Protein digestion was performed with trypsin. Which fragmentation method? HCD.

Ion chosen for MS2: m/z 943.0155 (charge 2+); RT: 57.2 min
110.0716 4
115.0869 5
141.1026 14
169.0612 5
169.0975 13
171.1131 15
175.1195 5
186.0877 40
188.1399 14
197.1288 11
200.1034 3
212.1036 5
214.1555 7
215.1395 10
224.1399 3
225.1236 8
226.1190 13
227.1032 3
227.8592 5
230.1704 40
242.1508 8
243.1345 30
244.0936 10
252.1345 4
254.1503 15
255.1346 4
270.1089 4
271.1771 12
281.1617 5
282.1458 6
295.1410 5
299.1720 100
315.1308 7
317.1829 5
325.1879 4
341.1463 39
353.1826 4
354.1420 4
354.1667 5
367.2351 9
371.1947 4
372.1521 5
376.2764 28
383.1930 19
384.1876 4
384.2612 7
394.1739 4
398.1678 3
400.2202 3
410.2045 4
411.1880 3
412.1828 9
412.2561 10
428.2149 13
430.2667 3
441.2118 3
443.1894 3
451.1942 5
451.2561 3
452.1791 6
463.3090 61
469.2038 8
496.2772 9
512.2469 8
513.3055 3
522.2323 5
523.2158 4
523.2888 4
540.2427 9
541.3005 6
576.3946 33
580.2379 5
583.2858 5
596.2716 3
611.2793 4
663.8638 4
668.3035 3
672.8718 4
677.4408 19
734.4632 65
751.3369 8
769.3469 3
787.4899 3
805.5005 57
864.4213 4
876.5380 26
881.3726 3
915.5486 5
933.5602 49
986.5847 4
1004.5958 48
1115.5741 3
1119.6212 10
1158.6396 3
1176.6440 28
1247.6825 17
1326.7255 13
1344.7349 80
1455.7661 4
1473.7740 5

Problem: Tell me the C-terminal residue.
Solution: K = lysine.

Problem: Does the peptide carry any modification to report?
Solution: Yes. Mods: a TMT 6/10/11-plex tag on K18.

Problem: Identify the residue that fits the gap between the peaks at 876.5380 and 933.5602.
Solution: Spacing 57.0222 -> glycine (G), residue mass 57.0215.

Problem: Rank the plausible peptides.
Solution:
#1 LGQLEPAGDAGAAGTISK[+229.1629]: confident, 99%

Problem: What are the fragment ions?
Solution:
- 376.2764: y_1 +K[+229.1629]
- 463.3090: y_2 +S
- 576.3946: y_3 +I
- 677.4408: y_4 +T
- 734.4632: y_5 +G
- 805.5005: y_6 +A
- 876.5380: y_7 +A
- 933.5602: y_8 +G
- 1004.5958: y_9 +A
- 1119.6212: y_10 +D
- 1176.6440: y_11 +G
- 1247.6825: y_12 +A
- 1344.7349: y_13 +P
- 672.8718: y_13++
- 1473.7740: y_14 +E
- 171.1131: b_2 +LG
- 299.1720: b_3 +Q
- 412.2561: b_4 +L
- 541.3005: b_5 +E
- 787.4899: y_6-H2O
- 915.5486: y_8-H2O
- 986.5847: y_9-H2O
- 1158.6396: y_11-H2O
- 1326.7255: y_13-H2O
- 663.8638: y_13-H2O++
- 1455.7661: y_14-H2O
- 281.1617: b_3-H2O
- 282.1458: b_3-NH3
- 523.2888: b_5-H2O
- 271.1771: a_3
- 384.2612: a_4
- 513.3055: a_5
- 141.1026: PA-CO internal
- 169.0975: PA internal
- 186.0877: GQ internal
- 197.1288: TI-H2O internal
- 200.1034: AGA internal
- 214.1555: QL-CO internal
- 215.1395: TI internal
- 225.1236: LE-H2O internal
- 226.1190: PAG internal
- 227.1032: EP internal
- 242.1508: QL internal
- 243.1345: LE internal
- 244.0936: AGD internal
- 315.1308: AGDA internal
- 341.1463: PAGD internal
- 353.1826: QLE-H2O internal
- 371.1947: QLE internal
- 412.1828: PAGDA internal
- 428.2149: GQLE internal
- 469.2038: PAGDAG internal
- 230.1704: intact tag

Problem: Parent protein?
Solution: NADH-ubiquinone oxidoreductase 75 kDa subunit, mitochondrial (ND-75, Q94511), residues 662 to 679; the same sequence is also encoded elsewhere (other genes: 1).

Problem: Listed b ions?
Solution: b2, b3, b4 and b5.